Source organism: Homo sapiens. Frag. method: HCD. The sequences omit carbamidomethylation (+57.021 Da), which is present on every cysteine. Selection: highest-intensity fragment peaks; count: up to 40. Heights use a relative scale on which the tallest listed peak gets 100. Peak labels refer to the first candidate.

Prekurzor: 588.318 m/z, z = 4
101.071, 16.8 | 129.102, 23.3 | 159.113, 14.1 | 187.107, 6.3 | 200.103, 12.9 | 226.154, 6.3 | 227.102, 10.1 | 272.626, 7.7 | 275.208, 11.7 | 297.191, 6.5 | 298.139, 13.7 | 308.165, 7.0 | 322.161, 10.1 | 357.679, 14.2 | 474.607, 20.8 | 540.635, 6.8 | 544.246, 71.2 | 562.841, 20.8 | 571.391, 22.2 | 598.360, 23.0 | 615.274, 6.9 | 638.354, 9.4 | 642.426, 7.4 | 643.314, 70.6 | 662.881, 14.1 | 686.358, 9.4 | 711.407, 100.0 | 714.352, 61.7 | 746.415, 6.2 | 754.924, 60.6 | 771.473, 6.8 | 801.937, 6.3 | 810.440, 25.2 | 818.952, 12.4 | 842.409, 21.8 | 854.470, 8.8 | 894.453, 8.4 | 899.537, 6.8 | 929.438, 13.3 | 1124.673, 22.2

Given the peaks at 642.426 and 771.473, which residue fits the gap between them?
A difference of 129.047 is observed; it matches glutamate (E), residue mass 129.043.

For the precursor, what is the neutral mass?
(m/z − 1.00728) × 4 = 2349.243 Da.

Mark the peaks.
275.208 y2; 571.391 y5; 642.426 y6; 771.473 y7; 1124.673 y10; 562.841 y10(2+); 598.360 y11(2+); 662.881 y12(2+); 711.407 y13(2+); 474.607 y13(3+); 754.924 y14(2+); 818.952 y15(2+); 854.470 y16(2+); 544.246 b5; 272.626 b5(2+); 643.314 b6; 322.161 b6(2+); 714.352 b7; 357.679 b7(2+); 842.409 b8; 929.438 b9; 129.102 y1-H2O; 746.415 y14-NH3(2+); 810.440 y15-NH3(2+); 686.358 a7; 200.103 int(AQ); 226.154 int(PK); 227.102 int(PE); 297.191 int(APK); 298.139 int(PEA); 101.071 imm Q

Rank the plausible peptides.
GRNTDVAQSPEAPKQEAPAKKK
ID confidence: 99%

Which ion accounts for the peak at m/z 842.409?
The identity of the m/z 842.409 peak is b8: the first 8 residues (GRNTDVAQ), charge 1+.

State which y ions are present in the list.
y2, y5, y6, y7, y10, y11, y12, y13, y14, y15 and y16.

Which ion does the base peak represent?
m/z: 711.407 | Ion: y13(2+) | Description: the last 13 residues (PEAPKQEAPAKKK), charge 2+